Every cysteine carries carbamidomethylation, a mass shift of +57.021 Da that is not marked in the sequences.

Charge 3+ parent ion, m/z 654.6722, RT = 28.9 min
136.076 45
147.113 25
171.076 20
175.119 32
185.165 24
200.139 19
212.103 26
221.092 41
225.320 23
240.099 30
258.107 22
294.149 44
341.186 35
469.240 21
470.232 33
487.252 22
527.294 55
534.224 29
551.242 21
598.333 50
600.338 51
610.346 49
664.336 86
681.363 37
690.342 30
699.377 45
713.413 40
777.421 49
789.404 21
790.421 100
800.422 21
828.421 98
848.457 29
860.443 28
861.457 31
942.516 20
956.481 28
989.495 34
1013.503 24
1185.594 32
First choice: LRQEATEQGTAIIQEM(ox)K [99%]
Chemical formula: C81H140N24O30S; Calculated mass: 1960.9888 Da; Backbone bonds with an ion: 13 of 16; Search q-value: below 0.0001; Protein match: ATP synthase subunit b (atpF, A0ABY6IEN9); Organism: Streptomyces peucetius; Observed mass: 1960.995 Da; Order taken from the database: L1-E4
Peak assignments: y(1) at 147.113; y(3)^2 at 212.103; int. QE-H2O at 240.099; int. QE at 258.107; y(2) at 294.149; b(6)-H2O^2 at 341.186; b(8)-NH3^2 at 470.232; y(4)-CH4SO at 487.252; b(4) at 527.294; y(4)-NH3 at 534.224; y(4) at 551.242; b(5) at 598.333; y(5)-CH4SO at 600.338; y(5) at 664.336; b(6)-H2O at 681.363; b(6) at 699.377; y(6) at 777.421; b(7) at 828.421; y(7) at 848.457; b(8) at 956.481; y(9)-NH3 at 989.495; b(9) at 1013.503; b(11) at 1185.594

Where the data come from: Species of origin: Streptomyces peucetius subsp. caesius. The industrial Streptomyces peucetius strain G001 was engineered with aclarubicin and rhodomycin pathway genes and a dnrS deletion to produce N,N-dimethylated anthracyclines. Label-free quantitative proteomics of the engineered strain MAG304, grown in E1 medium and harvested after 2, 3 or 4 days, was used to check whether the P450 DoxA is abundant enough. Peptides were produced with trypsin as the protease. The fragmentation method was HCD, and the measurements were made on Q Exactive HF.